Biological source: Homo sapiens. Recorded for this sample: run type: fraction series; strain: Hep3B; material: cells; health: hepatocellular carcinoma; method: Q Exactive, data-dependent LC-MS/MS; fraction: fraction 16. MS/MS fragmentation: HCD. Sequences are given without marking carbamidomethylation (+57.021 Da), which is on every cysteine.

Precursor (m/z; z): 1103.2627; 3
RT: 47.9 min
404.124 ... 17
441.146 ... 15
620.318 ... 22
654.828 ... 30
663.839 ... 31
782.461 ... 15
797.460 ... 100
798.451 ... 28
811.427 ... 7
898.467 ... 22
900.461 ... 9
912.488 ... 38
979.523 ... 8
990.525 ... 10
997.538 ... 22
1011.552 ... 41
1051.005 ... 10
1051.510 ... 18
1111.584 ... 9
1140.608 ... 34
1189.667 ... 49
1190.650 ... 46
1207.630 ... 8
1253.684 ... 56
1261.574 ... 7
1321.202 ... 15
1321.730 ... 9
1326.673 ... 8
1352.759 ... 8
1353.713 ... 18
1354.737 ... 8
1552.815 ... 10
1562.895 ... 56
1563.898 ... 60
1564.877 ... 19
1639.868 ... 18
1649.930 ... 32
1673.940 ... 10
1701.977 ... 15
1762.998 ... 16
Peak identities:
797.46: y7
912.49: y8 +D
1011.55: y9 +V
1140.61: y10 +E
1253.68: y11 +L
1352.76: y12 +V
1562.90: y14 +PL
1649.93: y15 +S
1763.00: y16 +L
1326.67: b15-H2O
1639.87: b18-H2O
1563.90: y14 M+1
First choice: GASGMGGITAVTVNQSLLSPLVLEVDPNIQAVR via the M+1 peak [0.90]
Modifications: none
Matched intensity: 49%
Cleavages seen: 9 of 32
Protein's organism: Homo sapiens
Order not shown by the fragments: G1-L17, P20-L21, P27-R33